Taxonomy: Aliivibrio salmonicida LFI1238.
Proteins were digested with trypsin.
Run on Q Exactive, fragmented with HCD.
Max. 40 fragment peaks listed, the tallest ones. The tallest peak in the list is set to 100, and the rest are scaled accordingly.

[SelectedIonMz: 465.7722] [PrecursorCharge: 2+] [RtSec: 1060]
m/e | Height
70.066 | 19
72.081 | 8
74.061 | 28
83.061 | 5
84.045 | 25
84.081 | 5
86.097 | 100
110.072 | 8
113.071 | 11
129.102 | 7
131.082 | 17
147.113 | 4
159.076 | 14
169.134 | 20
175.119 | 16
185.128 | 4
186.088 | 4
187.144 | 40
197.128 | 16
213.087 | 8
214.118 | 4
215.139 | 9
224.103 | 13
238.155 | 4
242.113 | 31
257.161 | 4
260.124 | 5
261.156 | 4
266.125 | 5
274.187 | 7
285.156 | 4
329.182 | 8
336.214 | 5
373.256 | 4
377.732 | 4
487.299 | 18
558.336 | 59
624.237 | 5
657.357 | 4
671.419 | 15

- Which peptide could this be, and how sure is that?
  ASTIANVVR
Confidence in the match: firm, 99%

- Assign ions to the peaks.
  175.119 is y1 +R, 274.187 is y2 +V, 373.256 is y3 +V, 487.299 is y4 +N, 558.336 is y5 +A, 671.419 is y6 +I, 336.214 is y6^2, 159.076 is b2 +AS, 260.124 is b3 +T, 657.357 is b7, 257.161 is y2-NH3, 377.732 is y7-H2O^2, 242.113 is b3-H2O, 131.082 is a2, 185.128 is int(IA), 186.088 is int(AN), 187.144 is int(TI-CO), 197.128 is int(TI-H2O), 214.118 is int(NV), 215.139 is int(TI), 285.156 is int(ANV), 72.081 is imm. V, 74.061 is imm. T, 86.097 is imm. L/I

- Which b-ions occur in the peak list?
  b2, b3 and b7.

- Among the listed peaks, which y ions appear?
  y1, y2, y3, y4, y5 and y6.

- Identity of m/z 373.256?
  The peak at m/z 373.256 is y3: the last 3 residues (VVR), charge 1+.